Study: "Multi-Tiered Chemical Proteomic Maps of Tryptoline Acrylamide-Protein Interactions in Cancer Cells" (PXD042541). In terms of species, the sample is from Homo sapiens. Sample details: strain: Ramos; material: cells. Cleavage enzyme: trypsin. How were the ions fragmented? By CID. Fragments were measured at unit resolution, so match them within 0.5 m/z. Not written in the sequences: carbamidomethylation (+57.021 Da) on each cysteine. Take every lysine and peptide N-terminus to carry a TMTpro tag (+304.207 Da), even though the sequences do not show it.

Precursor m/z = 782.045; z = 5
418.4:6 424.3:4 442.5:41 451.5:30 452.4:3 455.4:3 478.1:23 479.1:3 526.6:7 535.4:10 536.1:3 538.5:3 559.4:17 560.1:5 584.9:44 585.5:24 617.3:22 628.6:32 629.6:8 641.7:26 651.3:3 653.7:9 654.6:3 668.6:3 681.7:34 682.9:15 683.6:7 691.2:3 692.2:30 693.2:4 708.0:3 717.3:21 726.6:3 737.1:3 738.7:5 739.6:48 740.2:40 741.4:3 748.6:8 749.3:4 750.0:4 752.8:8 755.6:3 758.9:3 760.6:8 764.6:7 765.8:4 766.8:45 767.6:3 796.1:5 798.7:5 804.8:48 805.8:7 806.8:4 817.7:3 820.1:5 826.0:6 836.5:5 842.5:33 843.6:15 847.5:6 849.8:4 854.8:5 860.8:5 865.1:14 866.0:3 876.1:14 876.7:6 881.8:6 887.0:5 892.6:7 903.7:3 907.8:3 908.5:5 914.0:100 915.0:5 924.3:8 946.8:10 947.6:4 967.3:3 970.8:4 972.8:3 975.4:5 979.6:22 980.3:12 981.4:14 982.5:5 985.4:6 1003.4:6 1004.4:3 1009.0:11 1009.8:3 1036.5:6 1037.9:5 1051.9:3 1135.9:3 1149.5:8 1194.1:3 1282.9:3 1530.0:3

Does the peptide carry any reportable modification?
No modification to report.

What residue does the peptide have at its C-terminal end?
Lysine, symbol K.

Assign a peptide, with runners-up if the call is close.
LPIPESQVITINPELPVEEAAEDYAKK (99%)

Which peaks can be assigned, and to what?
418.4: b1
442.5: y2(2+)
451.5: y1
452.4: y1 13C
478.1: y3(2+)
535.4: b7(2+)
559.4: y4(2+)
584.9: b8(2+)
617.3: y5(2+)
628.6: b3
629.6: b3 13C
641.7: b9(2+)
681.7: y6(2+)
692.2: b10(2+)
717.3: y7(2+)
748.6: b11(2+)
752.8: y8(2+)
766.8: y15(3+)
804.8: y16(3+)
842.5: y17(3+)
876.1: y18(3+)
914.0: y19(3+)
946.8: y20(3+)
979.6: y12(2+)
1149.5: y15(2+)

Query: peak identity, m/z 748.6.
m/z 748.6, ion b11(2+), the first 11 residues (LPIPESQVITI), charge 2+.

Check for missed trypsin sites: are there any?
The number of missed sites is 1: after K26.

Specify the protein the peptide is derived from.
6-phosphogluconolactonase (PGLS, O95336), residues 103 to 129.

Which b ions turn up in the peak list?
b1, b3, b7, b8, b9, b10 and b11.